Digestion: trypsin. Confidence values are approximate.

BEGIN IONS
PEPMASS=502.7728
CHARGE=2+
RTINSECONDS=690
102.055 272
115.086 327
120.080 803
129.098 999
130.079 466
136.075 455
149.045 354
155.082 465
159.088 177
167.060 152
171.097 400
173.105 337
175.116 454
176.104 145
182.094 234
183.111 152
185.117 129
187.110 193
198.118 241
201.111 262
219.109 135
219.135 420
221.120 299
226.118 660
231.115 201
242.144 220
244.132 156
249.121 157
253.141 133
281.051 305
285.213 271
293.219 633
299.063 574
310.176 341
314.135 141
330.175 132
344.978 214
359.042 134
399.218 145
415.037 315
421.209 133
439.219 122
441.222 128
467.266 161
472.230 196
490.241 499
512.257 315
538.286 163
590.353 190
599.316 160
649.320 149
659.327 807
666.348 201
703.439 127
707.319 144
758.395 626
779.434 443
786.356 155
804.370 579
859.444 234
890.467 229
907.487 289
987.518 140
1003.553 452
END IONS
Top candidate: PQIQVEYK 99%
Modifications: none
Matched intensity: 19%
Bonds covered: 6 of 7
Observed mass: 1003.531 Da
Fragment assignments: 310.18 y2, 439.22 y3, 538.29 y4, 666.35 y5, 779.43 y6, 907.49 y7, 226.12 b2, 467.27 b4, 421.21 y3-18, 649.32 y5-17, 890.47 y7-17, 102.06 immonium E, 136.08 immonium Y